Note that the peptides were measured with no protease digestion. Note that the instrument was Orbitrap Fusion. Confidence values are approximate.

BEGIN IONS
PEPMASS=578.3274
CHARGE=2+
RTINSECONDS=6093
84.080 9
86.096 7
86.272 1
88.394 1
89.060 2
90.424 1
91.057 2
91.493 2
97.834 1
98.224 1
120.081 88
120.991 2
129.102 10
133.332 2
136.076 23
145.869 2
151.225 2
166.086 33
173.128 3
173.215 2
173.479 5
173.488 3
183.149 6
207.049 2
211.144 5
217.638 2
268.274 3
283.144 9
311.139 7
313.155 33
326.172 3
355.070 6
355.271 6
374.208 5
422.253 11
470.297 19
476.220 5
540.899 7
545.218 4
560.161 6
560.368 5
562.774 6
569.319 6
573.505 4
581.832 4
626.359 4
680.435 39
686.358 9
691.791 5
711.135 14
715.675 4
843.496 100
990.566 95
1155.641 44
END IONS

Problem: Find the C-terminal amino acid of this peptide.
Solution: It is phenylalanine (F).

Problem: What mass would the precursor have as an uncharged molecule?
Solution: Neutral mass: 1154.640 Da; formula: (m/z − 1.00728) × 2.

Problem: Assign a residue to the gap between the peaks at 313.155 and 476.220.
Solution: The gap comes to 163.065. The residue that fits is tyrosine (Y), residue mass 163.063.

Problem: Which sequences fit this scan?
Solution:
1. KILDPIYFF 99%

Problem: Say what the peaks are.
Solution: K-NH3 immonium 84.080, L/I immonium 86.096, F immonium 120.081, Y immonium 136.076, y1 166.086, PI-CO internal 183.149, PI internal 211.144, YF-CO internal 283.144, YF internal 311.139, y2 313.155, LDP internal 326.172, b3 355.271, PIY internal 374.208, b7^2+ 422.253, b4 470.297, y3 476.220, precursor-H2O^2+ 569.319, b6 680.435, y5 686.358, b7 843.496, b8 990.566, precursor 1155.641

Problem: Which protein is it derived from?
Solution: Protein broad-minded (TBC1D32, Q96NH3), residues 338 to 346.